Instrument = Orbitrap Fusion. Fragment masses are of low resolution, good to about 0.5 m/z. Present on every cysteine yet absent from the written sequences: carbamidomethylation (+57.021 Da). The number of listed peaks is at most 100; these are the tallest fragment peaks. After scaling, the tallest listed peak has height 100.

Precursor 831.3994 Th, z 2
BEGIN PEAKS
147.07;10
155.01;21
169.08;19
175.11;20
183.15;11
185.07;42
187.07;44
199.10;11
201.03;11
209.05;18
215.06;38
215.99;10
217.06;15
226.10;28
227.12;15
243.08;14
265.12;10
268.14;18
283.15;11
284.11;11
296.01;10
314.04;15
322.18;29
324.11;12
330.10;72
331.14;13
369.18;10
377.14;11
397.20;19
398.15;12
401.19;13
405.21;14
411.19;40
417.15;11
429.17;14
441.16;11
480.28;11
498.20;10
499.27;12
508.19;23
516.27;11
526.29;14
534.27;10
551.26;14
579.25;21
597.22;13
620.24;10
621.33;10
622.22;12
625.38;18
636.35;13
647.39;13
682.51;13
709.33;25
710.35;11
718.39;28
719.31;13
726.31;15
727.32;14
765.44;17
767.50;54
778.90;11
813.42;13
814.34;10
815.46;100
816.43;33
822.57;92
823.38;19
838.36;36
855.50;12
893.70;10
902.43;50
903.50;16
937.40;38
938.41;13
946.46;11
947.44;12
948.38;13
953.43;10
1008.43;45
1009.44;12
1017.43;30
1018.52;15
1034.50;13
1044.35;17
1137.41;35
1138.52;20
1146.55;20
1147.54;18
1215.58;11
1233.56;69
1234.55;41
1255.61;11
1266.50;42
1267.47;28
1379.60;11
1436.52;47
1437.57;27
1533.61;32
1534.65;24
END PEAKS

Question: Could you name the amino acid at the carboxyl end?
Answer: Arginine, i.e. R.

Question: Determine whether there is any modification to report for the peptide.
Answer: Modified: yes (a heavy SILAC label on R15).

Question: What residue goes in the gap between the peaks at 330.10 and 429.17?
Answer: Taking the difference yields 99.07, in agreement with valine (V), residue mass 99.07.

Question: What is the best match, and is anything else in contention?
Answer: DVDVSEDSPPPLPER[+10.0083]
Certainty: 0.99

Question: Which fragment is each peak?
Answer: 185.07: y(1), 187.07: a(2), 215.06: b(2), 314.04: y(2), 330.10: b(3), 401.19: a(4), 411.19: y(3), 429.17: b(4), 498.20: b(5)-18, 516.27: b(5), 621.33: y(5), 718.39: y(6), 719.31: y(6) iso1, 815.46: y(7), 816.43: y(7) iso1, 822.57: parent-18^2+, 902.43: y(8), 903.50: y(8) iso1, 1017.43: y(9), 1018.52: y(9) iso1, 1146.55: y(10), 1147.54: y(10) iso1, 1215.58: y(11)-18, 1233.56: y(11), 1234.55: y(11) iso1

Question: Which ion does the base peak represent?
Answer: The peak at m/z 815.46 comes from y(7), that is, the last 7 residues (PPPLPER), charge 1+.

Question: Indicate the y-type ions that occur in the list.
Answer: y1, y2, y3, y5, y6, y7, y8, y9, y10 and y11.